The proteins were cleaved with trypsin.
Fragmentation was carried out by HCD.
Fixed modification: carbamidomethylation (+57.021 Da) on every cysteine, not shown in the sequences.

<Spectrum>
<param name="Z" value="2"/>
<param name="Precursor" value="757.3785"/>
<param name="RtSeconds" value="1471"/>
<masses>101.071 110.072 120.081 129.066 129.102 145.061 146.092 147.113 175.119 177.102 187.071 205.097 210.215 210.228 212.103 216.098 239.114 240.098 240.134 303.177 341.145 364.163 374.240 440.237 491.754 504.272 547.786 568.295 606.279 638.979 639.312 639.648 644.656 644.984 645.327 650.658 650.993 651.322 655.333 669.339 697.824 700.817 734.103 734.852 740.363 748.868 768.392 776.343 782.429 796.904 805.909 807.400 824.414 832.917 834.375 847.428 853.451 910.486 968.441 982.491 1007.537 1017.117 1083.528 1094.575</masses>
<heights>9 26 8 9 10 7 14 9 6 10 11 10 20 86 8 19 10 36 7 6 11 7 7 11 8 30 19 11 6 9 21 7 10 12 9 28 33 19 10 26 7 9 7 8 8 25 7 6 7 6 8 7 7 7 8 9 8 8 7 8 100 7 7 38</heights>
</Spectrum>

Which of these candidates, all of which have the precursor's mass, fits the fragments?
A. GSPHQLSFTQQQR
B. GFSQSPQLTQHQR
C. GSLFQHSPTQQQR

B.

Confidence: 0.99
Interpreted peaks:
mz,ion
101.071,Imm-Q
110.072,Imm-H
120.081,Imm-F
175.119,y1
177.102,a2
205.097,b2
303.177,y2
440.237,y3
504.272,y8(2+)
547.786,y9(2+)
568.295,y4
655.333,y11(2+)
669.339,y5
748.868,prec-NH3(2+)
782.429,y6
910.486,y7
1007.537,y8
1094.575,y9